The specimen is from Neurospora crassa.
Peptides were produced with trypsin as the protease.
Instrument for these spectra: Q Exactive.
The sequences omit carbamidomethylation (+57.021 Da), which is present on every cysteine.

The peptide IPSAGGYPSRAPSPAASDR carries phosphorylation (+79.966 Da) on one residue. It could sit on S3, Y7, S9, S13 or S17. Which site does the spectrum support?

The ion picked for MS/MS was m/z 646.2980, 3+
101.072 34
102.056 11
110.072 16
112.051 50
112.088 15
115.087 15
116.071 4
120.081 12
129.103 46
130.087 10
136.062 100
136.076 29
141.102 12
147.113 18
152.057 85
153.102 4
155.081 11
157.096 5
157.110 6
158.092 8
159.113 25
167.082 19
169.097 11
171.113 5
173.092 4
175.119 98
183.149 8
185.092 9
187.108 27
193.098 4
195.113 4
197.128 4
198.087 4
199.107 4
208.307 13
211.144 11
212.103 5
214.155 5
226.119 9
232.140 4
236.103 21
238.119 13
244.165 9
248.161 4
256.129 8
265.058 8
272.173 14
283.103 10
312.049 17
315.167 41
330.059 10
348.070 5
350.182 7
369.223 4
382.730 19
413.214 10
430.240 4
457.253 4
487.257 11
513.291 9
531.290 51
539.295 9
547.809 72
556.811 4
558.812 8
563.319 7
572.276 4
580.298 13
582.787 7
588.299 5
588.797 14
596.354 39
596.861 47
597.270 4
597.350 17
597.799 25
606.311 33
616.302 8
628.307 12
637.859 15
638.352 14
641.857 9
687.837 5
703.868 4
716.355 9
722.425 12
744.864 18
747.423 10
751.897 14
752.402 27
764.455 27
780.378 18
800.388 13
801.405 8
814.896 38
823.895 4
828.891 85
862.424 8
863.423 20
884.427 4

So it is S3: IPS(+79.97)AGGYPSRAPSPAASDR. The ion evidence from y14++ at 716.355, y15++ at 744.864 and y16++ at 780.378 matches a modified S3 and not a modification on Y7. ion(s): y12++ at 606.311, y15++ at 744.864 and y16++ at 780.378 | fits: S3 | does not fit: S9. y12++ at 606.311, y15++ at 744.864 and y16++ at 780.378 can be explained by S3 but not by S13.

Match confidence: 90%
Assignments: 112.088 is imm(R-NH3), 136.076 is imm(Y), 157.110 is y1-H2O, 158.092 is y1-NH3, 175.119 is y1, 183.149 is a2, 211.144 is b2, 238.119 is internal APS-H2O, 256.129 is internal APS, 597.799 is y12-NH3++, 606.311 is y12++, 616.302 is y6, 628.307 is b7-H3PO4, 687.837 is y13++, 716.355 is y14++, 744.864 is y15++, 780.378 is y16++, 800.388 is y8, 814.896 is y17-H3PO4++, 863.423 is y18-H3PO4++